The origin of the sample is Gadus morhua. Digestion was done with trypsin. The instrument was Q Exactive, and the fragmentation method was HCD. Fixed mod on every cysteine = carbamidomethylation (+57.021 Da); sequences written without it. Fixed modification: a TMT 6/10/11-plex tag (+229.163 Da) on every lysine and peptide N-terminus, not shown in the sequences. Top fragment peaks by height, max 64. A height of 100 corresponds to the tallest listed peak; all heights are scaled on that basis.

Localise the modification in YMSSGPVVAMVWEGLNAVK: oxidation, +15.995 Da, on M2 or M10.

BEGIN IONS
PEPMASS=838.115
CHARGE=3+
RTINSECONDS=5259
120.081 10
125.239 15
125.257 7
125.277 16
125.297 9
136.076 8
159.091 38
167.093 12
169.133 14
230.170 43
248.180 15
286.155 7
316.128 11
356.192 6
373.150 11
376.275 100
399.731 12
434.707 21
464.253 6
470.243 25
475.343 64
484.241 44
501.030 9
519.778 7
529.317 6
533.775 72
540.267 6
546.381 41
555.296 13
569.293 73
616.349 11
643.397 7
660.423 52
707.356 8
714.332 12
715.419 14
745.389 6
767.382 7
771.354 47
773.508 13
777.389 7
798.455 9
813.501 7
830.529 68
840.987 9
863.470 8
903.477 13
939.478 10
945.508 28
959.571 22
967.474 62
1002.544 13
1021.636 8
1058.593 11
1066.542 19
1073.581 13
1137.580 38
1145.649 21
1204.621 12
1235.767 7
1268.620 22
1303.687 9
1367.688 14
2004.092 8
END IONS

The modification lies on M2, hence YM(+15.99)SSGPVVAMVWEGLNAVK. What is seen for b5 at 771.354, b7 at 967.474 and b9 at 1137.580 fits M2 and does not fit M10.

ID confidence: near certain, 99%
Ion assignments: 136.076 Imm-Y | 159.091 Imm-W | 230.170 intact tag | 286.155 VW internal | 316.128 WE internal | 356.192 GLNA internal | 373.150 WEG internal | 376.275 y1 | 475.343 y2 | 540.267 b2 | 546.381 y3 | 643.397 y4-NH3 | 660.423 y4 | 707.356 b5-CH4SO | 714.332 b4 | 771.354 b5 | 773.508 y5 | 813.501 y6-NH3 | 830.529 y6 | 903.477 b7-CH4SO | 939.478 a7 | 959.571 y7 | 967.474 b7 | 1002.544 b8-CH4SO | 1066.542 b8 | 1073.581 b9-CH4SO | 1137.580 b9 | 1145.649 y8 | 1204.621 b10-CH4SO | 1268.620 b10 | 1303.687 b11-CH4SO | 1367.688 b11